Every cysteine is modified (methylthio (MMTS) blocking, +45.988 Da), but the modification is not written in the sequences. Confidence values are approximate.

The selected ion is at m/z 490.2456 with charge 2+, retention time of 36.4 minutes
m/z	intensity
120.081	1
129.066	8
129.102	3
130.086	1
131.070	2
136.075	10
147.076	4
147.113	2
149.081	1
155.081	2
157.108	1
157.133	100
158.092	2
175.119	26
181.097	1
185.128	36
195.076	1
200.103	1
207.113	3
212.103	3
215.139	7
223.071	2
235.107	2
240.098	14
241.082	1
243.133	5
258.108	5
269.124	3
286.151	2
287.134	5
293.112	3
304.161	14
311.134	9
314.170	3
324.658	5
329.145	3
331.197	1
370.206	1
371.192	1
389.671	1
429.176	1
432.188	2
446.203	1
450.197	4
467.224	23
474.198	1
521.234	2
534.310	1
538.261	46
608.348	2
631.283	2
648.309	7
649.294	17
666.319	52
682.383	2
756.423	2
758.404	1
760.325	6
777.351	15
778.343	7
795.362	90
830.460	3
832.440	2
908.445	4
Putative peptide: ALEQAYER
Estimated confidence: near certain
Modified residues: none
Formula: C42H66N12O15
Theoretical neutral mass: 978.4771 Da
Error: -0.4 ppm
Explained intensity: 88%
Backbone bonds with an ion: 7 of 7
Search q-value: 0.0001
Protein's organism: Marchantia polymorpha
Measured neutral mass: 978.477 Da
Order not shown by the fragments: none
Explained peaks:
| m/z | ion |
|---|---|
| 136.075 | Y immonium |
| 157.108 | y1-H2O |
| 157.133 | a2 |
| 158.092 | y1-NH3 |
| 175.119 | y1 |
| 185.128 | b2 |
| 200.103 | internal QA |
| 207.113 | internal AY-CO |
| 215.139 | internal LE-CO |
| 235.107 | internal AY |
| 240.098 | internal EQ-H2O |
| 243.133 | internal LE |
| 258.108 | internal EQ |
| 286.151 | y2-H2O |
| 287.134 | y2-NH3 |
| 293.112 | internal YE |
| 304.161 | y2 |
| 311.134 | internal EQA-H2O |
| 314.170 | b3 |
| 324.658 | y5-H2O^2+ |
| 329.145 | internal EQA |
| 371.192 | internal LEQ |
| 389.671 | y6-NH3^2+ |
| 450.197 | y3-NH3 |
| 467.224 | y3 |
| 521.234 | y4-NH3 |
| 538.261 | y4 |
| 648.309 | y5-H2O |
| 649.294 | y5-NH3 |
| 666.319 | y5 |
| 777.351 | y6-H2O |
| 795.362 | y6 |
| 908.445 | y7 |

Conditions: Origin (species): Marchantia polymorpha. Protein cleavage by trypsin. These are HCD spectra acquired on Orbitrap Exploris 480.